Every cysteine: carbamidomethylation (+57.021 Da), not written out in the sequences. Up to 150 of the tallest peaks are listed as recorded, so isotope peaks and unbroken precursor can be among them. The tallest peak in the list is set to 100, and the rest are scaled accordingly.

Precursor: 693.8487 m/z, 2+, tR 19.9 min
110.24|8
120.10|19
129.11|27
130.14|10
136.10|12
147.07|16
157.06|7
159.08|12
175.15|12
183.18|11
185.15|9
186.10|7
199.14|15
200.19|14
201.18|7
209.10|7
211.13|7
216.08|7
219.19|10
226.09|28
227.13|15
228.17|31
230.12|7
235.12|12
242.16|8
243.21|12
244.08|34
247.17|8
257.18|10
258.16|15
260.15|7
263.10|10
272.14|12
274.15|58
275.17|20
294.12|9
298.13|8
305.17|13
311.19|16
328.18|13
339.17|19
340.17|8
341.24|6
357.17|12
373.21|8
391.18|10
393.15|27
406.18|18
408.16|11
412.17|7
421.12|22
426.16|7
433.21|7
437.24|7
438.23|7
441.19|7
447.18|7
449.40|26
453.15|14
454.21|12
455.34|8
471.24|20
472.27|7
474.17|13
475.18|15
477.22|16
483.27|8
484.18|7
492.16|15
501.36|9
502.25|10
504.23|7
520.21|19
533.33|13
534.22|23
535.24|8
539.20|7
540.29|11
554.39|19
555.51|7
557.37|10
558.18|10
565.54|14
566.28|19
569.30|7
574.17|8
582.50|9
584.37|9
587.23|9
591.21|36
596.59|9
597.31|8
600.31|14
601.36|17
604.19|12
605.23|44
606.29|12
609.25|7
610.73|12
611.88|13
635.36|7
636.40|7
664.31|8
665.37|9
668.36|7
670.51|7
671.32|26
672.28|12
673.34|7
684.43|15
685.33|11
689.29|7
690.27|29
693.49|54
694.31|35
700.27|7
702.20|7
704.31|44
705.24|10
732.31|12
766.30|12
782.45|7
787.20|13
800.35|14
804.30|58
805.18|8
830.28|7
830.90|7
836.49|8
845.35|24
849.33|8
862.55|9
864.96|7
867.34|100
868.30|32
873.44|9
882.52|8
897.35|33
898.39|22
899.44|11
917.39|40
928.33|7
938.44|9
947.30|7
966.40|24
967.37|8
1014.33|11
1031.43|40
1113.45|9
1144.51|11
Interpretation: TGDFVYVATQTGK
Conf.: 99%
PTMs: none | Calculated mass: 1385.6827 Da | Precursor error: +0.1 ppm | Bonds covered: 10 of 12 | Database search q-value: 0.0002 | Measured neutral mass: 1385.683 Da
Peak annotations: {"147.07": "y1 +K", "305.17": "y3 +TG", "433.21": "y4 +Q", "534.22": "y5 +T", "605.23": "y6 +A", "704.31": "y7 +V", "867.34": "y8 +Y", "966.40": "y9 +V", "1113.45": "y10 +F", "557.37": "y10++", "159.08": "b2 +TG", "274.15": "b3 +D", "421.12": "b4 +F", "520.21": "b5 +V", "587.23": "y6-H2O", "849.33": "y8-H2O", "502.25": "b5-H2O", "393.15": "a4", "492.16": "a5", "120.10": "Imm-F", "136.10": "Imm-Y", "535.24": "y5 isotope", "606.29": "y6 isotope", "705.24": "y7 isotope", "868.30": "y8 isotope", "967.37": "y9 isotope"}

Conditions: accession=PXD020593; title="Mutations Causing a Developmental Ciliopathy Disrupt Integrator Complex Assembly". Species listed for the study: Drosophila melanogaster and Homo sapiens. Enzyme used for proteolysis: trypsin. Spectrometer: Orbitrap Fusion. MS2 resolution: low (0.5 m/z tolerance).